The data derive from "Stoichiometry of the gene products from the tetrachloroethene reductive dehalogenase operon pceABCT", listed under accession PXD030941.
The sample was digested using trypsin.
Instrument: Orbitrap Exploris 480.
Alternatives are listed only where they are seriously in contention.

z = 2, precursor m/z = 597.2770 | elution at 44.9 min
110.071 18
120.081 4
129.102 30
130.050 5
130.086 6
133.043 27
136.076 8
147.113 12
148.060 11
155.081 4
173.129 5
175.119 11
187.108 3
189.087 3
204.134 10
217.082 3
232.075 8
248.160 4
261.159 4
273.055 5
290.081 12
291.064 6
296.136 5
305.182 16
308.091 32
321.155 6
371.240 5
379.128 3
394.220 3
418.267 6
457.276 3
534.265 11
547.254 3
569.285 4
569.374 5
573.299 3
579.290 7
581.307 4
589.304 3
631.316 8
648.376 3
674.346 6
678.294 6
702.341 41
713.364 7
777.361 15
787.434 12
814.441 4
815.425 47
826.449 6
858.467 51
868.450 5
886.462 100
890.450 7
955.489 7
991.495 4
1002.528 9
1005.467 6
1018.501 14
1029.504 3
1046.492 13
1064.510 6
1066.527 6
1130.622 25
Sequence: TSVREELAC[Carbamidomethyl]E [99%]
Mods: carbamidomethylation on C9
Elemental formula: C47H80N14O20S
Precursor error: +0.0 ppm
Intensity explained: 53%
Bond coverage: 6 of 9
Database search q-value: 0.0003
Order taken from the database: T1-S2, V3-E5
Fragment ions:
ion	m/z
y1	148.060
y2	308.091
y3	379.128
y8	1005.467
b2	189.087
b5	573.299
b6	702.341
b7	815.425
b8	886.462
b9	1046.492
y1-H2O	130.050
y2-H2O	290.081
b8-H2O	868.450
a6	674.346
a7	787.434
a8	858.467
a9	1018.501
imm. C(cam)	133.043
Further peaks fit a co-eluting peptide: KGDM[Oxidation]VMVITGK, charge 2, m/z 597.81; its peaks: y1 147.113, y2 204.134, y3 305.182, y4 418.267, b5 547.254, y6 648.376, b6 678.294, b7 777.361, b8 890.450, b9 991.495, y10 1066.527